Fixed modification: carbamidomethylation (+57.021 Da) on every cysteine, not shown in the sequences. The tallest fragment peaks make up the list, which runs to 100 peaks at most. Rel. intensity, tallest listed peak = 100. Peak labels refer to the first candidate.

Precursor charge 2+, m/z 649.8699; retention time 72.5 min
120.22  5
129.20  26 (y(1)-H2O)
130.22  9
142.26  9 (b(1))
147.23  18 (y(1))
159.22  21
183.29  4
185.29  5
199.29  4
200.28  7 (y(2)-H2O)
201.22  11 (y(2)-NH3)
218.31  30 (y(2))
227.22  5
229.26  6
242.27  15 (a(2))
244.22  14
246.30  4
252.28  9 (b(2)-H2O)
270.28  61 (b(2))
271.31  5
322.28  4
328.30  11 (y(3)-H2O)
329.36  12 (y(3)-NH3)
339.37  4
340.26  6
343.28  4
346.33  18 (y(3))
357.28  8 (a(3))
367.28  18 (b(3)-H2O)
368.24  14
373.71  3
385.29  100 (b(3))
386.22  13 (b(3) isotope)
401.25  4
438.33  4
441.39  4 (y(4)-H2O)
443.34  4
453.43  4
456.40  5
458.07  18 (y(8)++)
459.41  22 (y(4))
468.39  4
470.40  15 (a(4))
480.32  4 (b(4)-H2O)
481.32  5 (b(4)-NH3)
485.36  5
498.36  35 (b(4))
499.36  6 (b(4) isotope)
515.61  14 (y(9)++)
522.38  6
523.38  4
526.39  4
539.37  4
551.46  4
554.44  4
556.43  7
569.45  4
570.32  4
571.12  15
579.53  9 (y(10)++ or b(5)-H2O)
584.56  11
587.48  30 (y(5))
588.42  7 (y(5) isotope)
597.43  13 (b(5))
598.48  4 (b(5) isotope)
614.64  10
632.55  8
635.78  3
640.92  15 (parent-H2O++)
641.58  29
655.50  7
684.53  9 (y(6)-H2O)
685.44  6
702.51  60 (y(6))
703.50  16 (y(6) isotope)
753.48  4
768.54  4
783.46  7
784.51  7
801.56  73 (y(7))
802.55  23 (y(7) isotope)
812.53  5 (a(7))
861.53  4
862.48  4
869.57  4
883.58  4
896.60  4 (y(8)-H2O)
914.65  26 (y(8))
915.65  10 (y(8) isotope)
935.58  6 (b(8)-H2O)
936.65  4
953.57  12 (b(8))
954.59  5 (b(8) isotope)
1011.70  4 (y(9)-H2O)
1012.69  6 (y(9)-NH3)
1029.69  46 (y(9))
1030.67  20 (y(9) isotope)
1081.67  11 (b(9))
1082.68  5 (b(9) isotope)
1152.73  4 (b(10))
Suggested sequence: [Formyl]-LQDLVDKLQAK
Conf.: leaning, 80%
Alternatives: another sequence or form - doubtful, 20%

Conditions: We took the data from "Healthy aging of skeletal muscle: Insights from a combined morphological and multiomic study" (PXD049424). The material is from Homo sapiens. The sample: material: skeletal muscle biopsy; clinical group: healthy (no neuromuscular disorder); extract: whole tissue protein lysate, tryptic digest. Proteolytic enzyme: trypsin. Measured on Orbitrap Fusion Lumos (HCD). Low-resolution MS/MS; allow 0.5 m/z on fragment masses.